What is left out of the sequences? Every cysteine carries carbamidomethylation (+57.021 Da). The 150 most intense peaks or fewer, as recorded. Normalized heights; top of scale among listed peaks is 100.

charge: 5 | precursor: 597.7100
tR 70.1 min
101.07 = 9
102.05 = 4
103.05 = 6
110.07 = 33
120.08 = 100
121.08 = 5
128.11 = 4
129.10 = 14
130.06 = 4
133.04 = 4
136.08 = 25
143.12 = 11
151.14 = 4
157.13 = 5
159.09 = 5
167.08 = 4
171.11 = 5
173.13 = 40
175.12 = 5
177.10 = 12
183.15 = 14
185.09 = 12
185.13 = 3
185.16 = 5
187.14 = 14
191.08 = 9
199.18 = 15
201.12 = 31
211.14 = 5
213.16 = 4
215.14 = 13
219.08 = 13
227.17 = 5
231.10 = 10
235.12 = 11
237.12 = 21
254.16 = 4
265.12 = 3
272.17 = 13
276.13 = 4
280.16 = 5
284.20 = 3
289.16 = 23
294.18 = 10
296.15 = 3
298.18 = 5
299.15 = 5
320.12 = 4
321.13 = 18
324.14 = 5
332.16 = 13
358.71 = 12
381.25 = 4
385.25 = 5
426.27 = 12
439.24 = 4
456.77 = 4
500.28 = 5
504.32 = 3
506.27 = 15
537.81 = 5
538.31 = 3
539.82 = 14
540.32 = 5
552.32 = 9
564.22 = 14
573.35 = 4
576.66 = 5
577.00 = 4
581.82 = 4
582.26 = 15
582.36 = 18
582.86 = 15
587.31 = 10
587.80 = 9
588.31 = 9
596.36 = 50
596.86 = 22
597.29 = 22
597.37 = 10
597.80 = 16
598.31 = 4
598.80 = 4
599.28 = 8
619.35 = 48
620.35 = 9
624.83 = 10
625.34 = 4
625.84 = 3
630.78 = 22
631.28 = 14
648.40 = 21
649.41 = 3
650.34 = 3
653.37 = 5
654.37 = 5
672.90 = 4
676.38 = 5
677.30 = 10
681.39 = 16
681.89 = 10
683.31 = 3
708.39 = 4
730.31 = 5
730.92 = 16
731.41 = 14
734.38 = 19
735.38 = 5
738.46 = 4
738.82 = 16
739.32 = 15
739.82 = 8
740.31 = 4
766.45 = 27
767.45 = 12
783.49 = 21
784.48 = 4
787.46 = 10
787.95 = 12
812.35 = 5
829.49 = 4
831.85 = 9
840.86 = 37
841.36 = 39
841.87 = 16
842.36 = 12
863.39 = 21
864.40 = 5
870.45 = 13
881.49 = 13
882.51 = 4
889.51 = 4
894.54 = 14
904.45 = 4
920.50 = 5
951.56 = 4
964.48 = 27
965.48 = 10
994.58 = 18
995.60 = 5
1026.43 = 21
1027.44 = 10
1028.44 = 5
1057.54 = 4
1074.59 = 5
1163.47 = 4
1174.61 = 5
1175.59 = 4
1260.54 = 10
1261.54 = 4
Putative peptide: RPQGLTIKPSILGFDTPHYWLCDNR
Conf.: firm, 99%
PTMs: only the fixed ones | Formula: C135H206N38O37S | Bond coverage: 18 of 24 | Protein: Lysine-specific demethylase 3A (KDM3A, Q9Y4C1) | Precursor neutral mass: 2983.514 Da | Residues the ladder does not order: R1-P2, Q3-G4, P9-S10, D15-T16, C22-D23
Labelled peaks: 101.07 immonium Q; 110.07 immonium H; 120.08 immonium F; 121.08 immonium F M+1; 133.04 immonium C(cam); 136.08 immonium Y; 159.09 immonium W; 175.12 y_1; 254.16 b_2; 280.16 int(PSI-H2O); 284.20 int(ILG); 289.16 y_2; 298.18 int(PSI); 320.12 int(GFD); 426.27 int(IKPS); 439.24 b_4; 539.82 b_10^2+; 540.32 b_10^2+ M+1; 552.32 b_5; 564.22 y_4; 582.26 y_8^2+; 630.78 y_9^2+; 631.28 y_9^2+ M+1; 653.37 b_6; 672.90 b_13-NH3^2+; 677.30 y_5; 730.31 y_11-NH3^2+; 738.46 a_7; 738.82 y_11^2+; 739.32 y_11^2+ M+1; 739.82 y_11^2+ M+2; 766.45 b_7; 767.45 b_7 M+1; 812.35 y_12^2+; 831.85 y_13-H2O^2+; 840.86 y_13^2+; 841.36 y_13^2+ M+1; 863.39 y_6; 864.40 y_6 M+1; 894.54 b_8; 1026.43 y_7; 1027.44 y_7 M+1; 1028.44 y_7 M+2; 1260.54 y_9; 1261.54 y_9 M+1

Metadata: Sample origin: Homo sapiens. Conditions of this sample: extract: diGly (K-epsilon-GG) ubiquitin remnant enrichment; method: triplex SILAC (light/medium/heavy), basic reversed-phase fractionation, Q Exactive; silac mix: light lenalidomide 1 uM, medium lenalidomide 0.1 uM, heavy DMSO; fraction: 8. For digestion, trypsin was used. The spectra were recorded with HCD fragmentation.